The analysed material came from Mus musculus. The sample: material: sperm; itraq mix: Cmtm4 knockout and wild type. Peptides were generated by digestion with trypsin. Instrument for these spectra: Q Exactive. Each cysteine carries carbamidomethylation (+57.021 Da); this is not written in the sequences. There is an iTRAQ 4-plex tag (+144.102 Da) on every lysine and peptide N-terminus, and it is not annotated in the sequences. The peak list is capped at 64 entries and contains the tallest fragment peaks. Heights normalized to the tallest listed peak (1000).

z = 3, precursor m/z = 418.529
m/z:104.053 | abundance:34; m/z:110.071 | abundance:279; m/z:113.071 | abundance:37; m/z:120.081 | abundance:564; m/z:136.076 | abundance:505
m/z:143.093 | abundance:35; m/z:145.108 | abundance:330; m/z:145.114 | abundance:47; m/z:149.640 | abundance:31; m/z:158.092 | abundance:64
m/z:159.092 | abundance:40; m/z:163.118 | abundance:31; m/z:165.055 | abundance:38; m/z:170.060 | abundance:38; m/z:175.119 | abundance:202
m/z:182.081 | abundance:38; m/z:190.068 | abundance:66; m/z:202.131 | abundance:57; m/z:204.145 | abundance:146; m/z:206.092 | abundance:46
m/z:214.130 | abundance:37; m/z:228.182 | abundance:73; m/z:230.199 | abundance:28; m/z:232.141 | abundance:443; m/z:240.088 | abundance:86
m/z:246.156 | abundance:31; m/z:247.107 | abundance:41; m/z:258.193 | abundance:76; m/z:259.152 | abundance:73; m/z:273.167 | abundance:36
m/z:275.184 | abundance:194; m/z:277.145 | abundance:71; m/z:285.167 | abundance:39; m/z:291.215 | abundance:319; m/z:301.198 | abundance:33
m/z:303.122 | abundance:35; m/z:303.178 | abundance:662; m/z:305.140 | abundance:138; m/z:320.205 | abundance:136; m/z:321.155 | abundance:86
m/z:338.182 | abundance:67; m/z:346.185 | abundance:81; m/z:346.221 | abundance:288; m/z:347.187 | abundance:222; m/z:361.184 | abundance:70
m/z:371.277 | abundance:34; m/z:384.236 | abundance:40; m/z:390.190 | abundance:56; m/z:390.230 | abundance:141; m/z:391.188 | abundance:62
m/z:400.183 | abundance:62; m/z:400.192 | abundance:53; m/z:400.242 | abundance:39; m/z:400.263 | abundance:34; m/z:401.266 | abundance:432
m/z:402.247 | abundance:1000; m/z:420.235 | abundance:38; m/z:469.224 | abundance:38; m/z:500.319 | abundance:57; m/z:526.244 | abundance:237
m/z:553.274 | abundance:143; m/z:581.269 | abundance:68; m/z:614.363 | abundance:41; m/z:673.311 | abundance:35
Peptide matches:
1) SEGYFGMYR, 0.99
Mods: only the fixed ones; Chemical formula: C54[13C]3H80N13[15N]O16S; Matched intensity: 36%; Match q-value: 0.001; Protein match: Mitochondrial glutamate carrier 1 (Slc25a22, Q9D6M3); Protein positions: 59-67; Species: Mus musculus; Order taken from the database: G3-Y4
Assignments: 104.05 imm(M); 120.08 imm(F); 136.08 imm(Y); 145.11 intact tag; 158.09 y1-NH3; 175.12 y1; 204.15 a1; 232.14 b1; 321.16 y2-NH3; 338.18 y2; 361.18 b2; 400.19 b3-H2O; 469.22 y3; 526.24 y4; 553.27 a4; 581.27 b4; 673.31 y5